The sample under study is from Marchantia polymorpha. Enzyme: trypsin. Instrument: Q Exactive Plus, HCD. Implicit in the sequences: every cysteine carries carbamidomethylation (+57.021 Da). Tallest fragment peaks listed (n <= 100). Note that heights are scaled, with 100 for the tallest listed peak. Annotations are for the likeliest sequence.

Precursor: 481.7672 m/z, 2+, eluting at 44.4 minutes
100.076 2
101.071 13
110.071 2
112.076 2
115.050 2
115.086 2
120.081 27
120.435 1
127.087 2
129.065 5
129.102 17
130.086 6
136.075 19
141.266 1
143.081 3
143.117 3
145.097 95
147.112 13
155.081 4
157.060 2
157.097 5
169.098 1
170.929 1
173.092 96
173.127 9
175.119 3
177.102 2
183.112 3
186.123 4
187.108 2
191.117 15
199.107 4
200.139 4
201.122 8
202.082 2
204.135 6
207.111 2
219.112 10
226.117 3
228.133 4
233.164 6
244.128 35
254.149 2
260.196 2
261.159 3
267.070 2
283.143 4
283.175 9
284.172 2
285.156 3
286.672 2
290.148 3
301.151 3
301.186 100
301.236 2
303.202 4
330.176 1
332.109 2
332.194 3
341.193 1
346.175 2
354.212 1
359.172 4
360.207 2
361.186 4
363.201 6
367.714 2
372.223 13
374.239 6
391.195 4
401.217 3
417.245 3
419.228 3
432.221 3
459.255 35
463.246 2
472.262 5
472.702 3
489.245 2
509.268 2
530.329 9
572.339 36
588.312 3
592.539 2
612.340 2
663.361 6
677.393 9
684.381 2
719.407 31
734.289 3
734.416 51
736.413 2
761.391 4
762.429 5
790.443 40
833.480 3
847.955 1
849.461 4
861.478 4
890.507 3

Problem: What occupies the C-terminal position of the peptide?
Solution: K, that is, lysine.

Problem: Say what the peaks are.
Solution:
* 147.112 = y1
* 204.135 = y2
* 301.186 = y3
* 372.223 = y4
* 459.255 = y5
* 572.339 = y6
* 286.672 = y6(2+)
* 719.407 = y7
* 360.207 = y7(2+)
* 790.443 = y8
* 861.478 = y9
* 173.092 = b2
* 244.128 = b3
* 391.195 = b4
* 129.102 = y1-H2O
* 130.086 = y1-NH3
* 186.123 = y2-H2O
* 187.108 = y2-NH3
* 283.175 = y3-H2O
* 354.212 = y4-H2O
* 155.081 = b2-H2O
* 226.117 = b3-H2O
* 145.097 = a2
* 363.201 = a4
* 115.086 = internal AA-CO
* 143.081 = internal AA
* 169.098 = internal AP
* 173.127 = internal IS-CO
* 183.112 = internal IS-H2O
* 191.117 = internal AF-CO
* 201.122 = internal IS
* 219.112 = internal AF
* 233.164 = internal FI-CO
* 261.159 = internal FI
* 290.148 = internal AAF
* 332.194 = internal AFI
* 419.228 = internal AFIS
* 120.081 = immonium F

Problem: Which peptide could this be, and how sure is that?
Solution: TAAFISAPGK
Estimated probability: 99%

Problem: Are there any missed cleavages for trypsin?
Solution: No, none.